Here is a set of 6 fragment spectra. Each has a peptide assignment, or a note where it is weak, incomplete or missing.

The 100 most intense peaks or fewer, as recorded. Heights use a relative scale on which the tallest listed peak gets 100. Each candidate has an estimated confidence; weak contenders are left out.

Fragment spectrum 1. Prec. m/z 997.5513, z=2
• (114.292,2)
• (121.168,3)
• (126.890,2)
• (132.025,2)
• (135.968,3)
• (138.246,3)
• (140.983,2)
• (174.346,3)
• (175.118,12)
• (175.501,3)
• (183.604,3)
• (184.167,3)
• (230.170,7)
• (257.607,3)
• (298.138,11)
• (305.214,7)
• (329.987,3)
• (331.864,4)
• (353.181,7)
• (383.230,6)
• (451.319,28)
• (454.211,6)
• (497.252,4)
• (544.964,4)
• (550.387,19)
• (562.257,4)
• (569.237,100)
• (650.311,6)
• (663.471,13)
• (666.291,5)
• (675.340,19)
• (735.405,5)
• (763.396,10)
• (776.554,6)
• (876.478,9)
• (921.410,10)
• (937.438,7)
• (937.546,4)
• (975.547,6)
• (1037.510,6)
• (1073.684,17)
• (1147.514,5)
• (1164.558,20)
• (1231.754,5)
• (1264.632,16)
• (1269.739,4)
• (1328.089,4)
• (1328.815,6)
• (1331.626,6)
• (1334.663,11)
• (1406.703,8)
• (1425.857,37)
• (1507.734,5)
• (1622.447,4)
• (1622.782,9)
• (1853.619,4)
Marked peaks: 298.138 int. PEA, 305.214 tag ion, 353.181 int. PPGT, 451.319 y(1), 454.211 b(1), 550.387 y(2), 569.237 b(2), 663.471 y(3), 666.291 b(3), 776.554 y(4), 921.410 b(6), 1073.684 y(7), 1147.514 b(8), 1231.754 y(9), 1328.815 y(10), 1331.626 b(10), 1425.857 y(11)
Best match: [+304.2071]-C[+45.9877]DPPGTPEAIIVK[+304.2071], 90%

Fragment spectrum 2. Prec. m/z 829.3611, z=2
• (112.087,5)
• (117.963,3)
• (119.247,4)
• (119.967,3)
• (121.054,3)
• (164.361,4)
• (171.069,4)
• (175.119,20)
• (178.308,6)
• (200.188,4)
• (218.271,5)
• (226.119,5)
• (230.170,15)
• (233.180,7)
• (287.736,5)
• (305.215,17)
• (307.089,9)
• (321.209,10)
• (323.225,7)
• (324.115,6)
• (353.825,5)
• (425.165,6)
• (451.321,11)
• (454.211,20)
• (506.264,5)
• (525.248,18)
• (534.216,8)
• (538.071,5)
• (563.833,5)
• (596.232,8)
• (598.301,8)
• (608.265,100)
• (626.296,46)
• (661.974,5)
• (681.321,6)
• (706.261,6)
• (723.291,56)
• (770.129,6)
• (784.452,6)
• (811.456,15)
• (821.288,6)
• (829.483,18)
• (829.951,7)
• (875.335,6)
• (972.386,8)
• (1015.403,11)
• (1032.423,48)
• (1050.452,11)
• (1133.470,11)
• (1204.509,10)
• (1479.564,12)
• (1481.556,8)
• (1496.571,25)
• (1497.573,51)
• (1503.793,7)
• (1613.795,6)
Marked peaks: 112.087 immonium R-NH3, 175.119 y(1), 305.215 tag ion, 307.089 y(2)-NH3, 324.115 y(2), 425.165 int. PPDD, 454.211 b(1), 525.248 b(2), 534.216 y(4)-NH3, 596.232 int. PPDDGN, 598.301 a(3), 608.265 y(5), 626.296 b(3), 706.261 y(6)-NH3, 723.291 y(6), 821.288 y(7)-NH3, 1015.403 y(9)-NH3, 1032.423 y(9), 1050.452 b(7), 1133.470 y(10), 1204.509 y(11)
Best match: [+304.2071]-C[+45.9877]ATPPDDGNLC[+45.9877]R, 90%

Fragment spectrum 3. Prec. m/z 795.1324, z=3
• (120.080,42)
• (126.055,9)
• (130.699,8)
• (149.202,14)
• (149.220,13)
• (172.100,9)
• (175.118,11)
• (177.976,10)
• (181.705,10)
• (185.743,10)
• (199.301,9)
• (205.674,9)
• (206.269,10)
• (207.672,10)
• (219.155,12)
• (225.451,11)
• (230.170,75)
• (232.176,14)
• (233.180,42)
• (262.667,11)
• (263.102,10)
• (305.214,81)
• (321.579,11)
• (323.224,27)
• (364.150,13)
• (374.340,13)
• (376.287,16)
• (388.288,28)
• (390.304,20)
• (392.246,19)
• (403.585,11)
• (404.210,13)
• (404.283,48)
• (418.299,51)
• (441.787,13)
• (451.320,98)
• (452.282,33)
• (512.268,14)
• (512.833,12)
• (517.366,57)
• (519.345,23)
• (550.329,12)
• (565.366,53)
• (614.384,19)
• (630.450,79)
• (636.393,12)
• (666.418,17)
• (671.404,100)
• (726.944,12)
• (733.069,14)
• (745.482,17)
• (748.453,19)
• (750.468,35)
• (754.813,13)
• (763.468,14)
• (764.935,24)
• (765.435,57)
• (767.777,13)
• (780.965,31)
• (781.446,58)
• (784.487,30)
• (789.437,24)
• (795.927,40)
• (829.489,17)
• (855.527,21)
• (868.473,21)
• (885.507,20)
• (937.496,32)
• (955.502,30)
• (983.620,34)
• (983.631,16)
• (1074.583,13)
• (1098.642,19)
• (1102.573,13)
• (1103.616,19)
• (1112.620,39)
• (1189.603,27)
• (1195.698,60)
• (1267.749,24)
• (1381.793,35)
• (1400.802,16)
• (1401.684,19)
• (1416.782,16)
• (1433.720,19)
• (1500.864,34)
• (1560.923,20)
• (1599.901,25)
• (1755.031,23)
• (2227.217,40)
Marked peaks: 120.080 immonium F, 305.214 tag ion, 392.246 b(1), 451.320 y(1), 512.833 b(4)++, 614.384 y(2), 671.404 y(3), 764.935 b(8)++, 784.487 y(4), 855.527 y(5), 885.507 b(11)++, 1267.749 b(6), 1381.793 b(7), 1599.901 b(9)
Best match: (+304.21)-SK(+304.21)LSQN(+0.98)NFALGYK(+304.21), 85%; (+304.21)-SK(+304.21)LSQ(+0.98)NNFALGYK(+304.21), 5%; (+304.21)-SK(+304.21)LSQNN(+0.98)FALGYK(+304.21), 5%
Cleavages seen: 9 of 12

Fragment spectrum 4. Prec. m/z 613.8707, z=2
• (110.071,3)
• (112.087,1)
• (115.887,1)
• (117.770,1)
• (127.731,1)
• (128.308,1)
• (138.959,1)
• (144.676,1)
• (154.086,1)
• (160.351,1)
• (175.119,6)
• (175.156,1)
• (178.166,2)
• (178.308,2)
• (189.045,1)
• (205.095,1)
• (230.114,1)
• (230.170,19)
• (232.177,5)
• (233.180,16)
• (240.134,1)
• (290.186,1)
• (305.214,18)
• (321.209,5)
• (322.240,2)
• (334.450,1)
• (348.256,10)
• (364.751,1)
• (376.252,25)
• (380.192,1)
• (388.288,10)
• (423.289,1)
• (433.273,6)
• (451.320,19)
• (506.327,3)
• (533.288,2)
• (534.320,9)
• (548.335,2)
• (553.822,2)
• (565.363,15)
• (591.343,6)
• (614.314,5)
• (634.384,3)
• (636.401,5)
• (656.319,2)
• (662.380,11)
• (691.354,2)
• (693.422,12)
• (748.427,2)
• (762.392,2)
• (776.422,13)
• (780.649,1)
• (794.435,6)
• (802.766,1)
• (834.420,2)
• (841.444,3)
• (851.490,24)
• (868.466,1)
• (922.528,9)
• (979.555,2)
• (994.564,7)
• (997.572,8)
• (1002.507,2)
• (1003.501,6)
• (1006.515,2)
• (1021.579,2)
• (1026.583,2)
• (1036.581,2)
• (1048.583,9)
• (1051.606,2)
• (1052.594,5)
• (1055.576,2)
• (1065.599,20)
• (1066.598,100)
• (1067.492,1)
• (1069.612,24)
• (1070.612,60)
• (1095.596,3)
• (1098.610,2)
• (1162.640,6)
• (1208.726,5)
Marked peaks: 230.114 int. TGA, 305.214 tag ion, 348.256 a(1), 376.252 b(1), 433.273 b(2), 451.320 y(1), 506.327 a(3), 534.320 b(3), 548.335 y(2)-NH3, 565.363 y(2), 591.343 b(4), 634.384 a(5), 636.401 y(3), 662.380 b(5), 693.422 y(4), 748.427 a(6), 776.422 b(6), 851.490 y(6)
Best match: (+304.21)-AGTGANK(+304.21), 99%
Cleavages seen: 6 of 6; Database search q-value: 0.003

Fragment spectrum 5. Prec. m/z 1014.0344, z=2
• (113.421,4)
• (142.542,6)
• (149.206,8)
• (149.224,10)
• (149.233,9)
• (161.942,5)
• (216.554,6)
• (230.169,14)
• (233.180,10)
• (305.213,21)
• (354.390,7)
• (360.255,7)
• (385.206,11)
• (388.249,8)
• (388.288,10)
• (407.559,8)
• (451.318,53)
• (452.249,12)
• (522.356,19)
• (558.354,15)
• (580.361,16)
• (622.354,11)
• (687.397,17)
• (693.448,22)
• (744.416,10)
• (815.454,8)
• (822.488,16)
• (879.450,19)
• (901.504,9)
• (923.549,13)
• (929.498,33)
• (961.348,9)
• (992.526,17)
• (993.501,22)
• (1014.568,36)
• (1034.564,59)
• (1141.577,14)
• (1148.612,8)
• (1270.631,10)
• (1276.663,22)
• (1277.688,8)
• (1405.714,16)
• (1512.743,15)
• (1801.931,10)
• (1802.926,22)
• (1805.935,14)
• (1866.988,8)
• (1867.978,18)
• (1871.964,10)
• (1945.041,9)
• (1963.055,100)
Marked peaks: 305.213 tag ion, 451.318 y(1), 452.249 b(1), 558.354 b(3)-CH4SO, 580.361 y(2), 622.354 b(3), 687.397 b(4)-CH4SO, 693.448 y(3), 744.416 b(5)-CH4SO, 815.454 b(6)-CH4SO, 822.488 y(4), 879.450 b(6), 929.498 b(7)-CH4SO, 993.501 b(7), 1034.564 y(6), 1141.577 b(9)-CH4SO, 1148.612 y(7), 1276.663 y(9), 1405.714 y(10), 1512.743 b(12)-CH4SO
Best match: (+304.21)-M(+15.99)GIEGANPDELEK(+304.21), 99%
Cleavages seen: 9 of 12; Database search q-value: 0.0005

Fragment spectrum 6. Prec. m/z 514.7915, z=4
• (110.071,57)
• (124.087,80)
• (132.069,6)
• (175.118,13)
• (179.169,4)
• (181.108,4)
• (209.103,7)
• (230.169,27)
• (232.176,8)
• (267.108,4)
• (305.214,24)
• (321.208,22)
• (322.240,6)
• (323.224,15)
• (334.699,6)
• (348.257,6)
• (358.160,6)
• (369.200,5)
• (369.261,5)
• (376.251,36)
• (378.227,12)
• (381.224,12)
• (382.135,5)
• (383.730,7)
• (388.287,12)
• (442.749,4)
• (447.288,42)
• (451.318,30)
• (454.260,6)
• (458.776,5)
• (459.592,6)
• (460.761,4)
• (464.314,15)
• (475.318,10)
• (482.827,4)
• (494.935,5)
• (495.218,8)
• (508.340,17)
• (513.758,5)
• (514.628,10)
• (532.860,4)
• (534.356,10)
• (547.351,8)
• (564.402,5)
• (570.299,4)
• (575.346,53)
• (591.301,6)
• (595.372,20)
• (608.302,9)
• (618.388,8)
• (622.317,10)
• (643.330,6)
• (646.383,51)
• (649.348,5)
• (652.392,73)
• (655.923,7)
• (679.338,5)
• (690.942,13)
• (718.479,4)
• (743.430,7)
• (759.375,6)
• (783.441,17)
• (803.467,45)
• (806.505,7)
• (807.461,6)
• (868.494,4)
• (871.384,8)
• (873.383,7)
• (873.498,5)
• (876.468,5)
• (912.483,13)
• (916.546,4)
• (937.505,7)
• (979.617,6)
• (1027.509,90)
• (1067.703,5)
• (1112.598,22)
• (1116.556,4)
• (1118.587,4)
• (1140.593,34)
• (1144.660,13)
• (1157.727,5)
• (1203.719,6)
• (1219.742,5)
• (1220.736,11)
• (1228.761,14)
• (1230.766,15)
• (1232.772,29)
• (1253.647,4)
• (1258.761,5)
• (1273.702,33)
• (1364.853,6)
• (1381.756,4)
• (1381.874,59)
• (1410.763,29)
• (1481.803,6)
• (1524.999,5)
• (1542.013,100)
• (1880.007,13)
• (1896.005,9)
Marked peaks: -
Best match: no confident match

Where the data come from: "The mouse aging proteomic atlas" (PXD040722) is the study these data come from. Sample: Mus musculus. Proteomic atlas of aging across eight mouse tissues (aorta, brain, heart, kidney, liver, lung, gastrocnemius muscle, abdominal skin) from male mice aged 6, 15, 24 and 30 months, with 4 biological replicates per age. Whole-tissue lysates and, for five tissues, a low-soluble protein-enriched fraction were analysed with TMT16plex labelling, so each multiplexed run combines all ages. The enzyme used for digestion was trypsin. Tandem mass spectra were obtained on Orbitrap Fusion Lumos.